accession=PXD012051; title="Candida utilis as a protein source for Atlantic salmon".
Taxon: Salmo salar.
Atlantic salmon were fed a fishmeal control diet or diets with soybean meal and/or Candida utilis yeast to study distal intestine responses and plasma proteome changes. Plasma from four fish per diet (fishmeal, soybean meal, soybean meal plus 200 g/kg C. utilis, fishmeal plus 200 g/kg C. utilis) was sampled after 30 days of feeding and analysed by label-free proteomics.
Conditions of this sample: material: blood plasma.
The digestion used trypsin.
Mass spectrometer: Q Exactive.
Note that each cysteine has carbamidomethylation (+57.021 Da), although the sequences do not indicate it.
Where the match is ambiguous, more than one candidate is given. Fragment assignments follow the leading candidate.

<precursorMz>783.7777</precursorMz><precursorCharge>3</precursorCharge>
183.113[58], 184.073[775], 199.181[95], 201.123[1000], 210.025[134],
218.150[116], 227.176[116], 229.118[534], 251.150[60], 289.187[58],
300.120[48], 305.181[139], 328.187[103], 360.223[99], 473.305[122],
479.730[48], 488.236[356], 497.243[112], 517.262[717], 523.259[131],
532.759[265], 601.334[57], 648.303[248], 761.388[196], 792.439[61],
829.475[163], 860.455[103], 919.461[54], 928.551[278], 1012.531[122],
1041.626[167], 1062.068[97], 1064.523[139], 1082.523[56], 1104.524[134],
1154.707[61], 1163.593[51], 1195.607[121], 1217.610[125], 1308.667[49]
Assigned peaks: y2-17 (201.12), y2 (218.15), y3 (289.19), int. IVD (328.19), y4 (360.22), y5 (473.31), b9-18(2+) (497.24), b10-18(2+) (532.76), y8 (829.48), y9 (928.55), y10 (1041.63), b10-18 (1064.52), b10 (1082.52), y11 (1154.71), b11 (1195.61), b12 (1308.67)
Putative IDs:
1. [+43.0058]-HQLQTGTTTAILIVDQIIAAAK, probability 30%
Precursor neutral mass: 2348.311 Da